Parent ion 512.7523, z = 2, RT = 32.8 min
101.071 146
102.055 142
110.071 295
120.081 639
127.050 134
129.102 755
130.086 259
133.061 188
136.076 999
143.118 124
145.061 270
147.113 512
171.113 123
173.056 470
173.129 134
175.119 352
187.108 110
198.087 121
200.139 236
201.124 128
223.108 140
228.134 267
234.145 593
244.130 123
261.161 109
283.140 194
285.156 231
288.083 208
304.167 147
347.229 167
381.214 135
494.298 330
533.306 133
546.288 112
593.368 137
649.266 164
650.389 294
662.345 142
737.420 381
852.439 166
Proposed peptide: DGDSGVFISK - almost certain, 99%
Molecular formula: C44H69N11O17 | Intensity explained: 56% | Bonds covered: 8 of 9 | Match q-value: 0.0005 | Neutral mass: 1023.490 Da | Order taken from the database: D1-G2
What each peak is: 120.081 [immonium F]; 129.102 [y1-H2O]; 130.086 [y1-NH3]; 145.061 [a2]; 147.113 [y1]; 173.056 [b2]; 173.129 [IS-CO internal]; 201.124 [IS internal]; 234.145 [y2]; 244.130 [SGV internal]; 261.161 [FI internal]; 288.083 [b3]; 304.167 [GVF internal]; 347.229 [y3]; 494.298 [y4]; 593.368 [y5]; 650.389 [y6]; 737.420 [y7]; 852.439 [y8]

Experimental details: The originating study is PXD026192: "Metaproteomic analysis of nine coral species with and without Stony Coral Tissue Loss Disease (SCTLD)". Coral skeleton with tissue was lysed in 5% SDS by brushing and tip sonication, then reduced (DTT), alkylated (CAA) and trypsin-digested on micro S-traps; label-free bottom-up LC-MS/MS on an Orbitrap Fusion Lumos. Experimental condition: organism: Pseudodiploria clivosa; material: coral nubbin (tissue with skeleton). Proteolysis: trypsin. Instrument used: Orbitrap Fusion Lumos.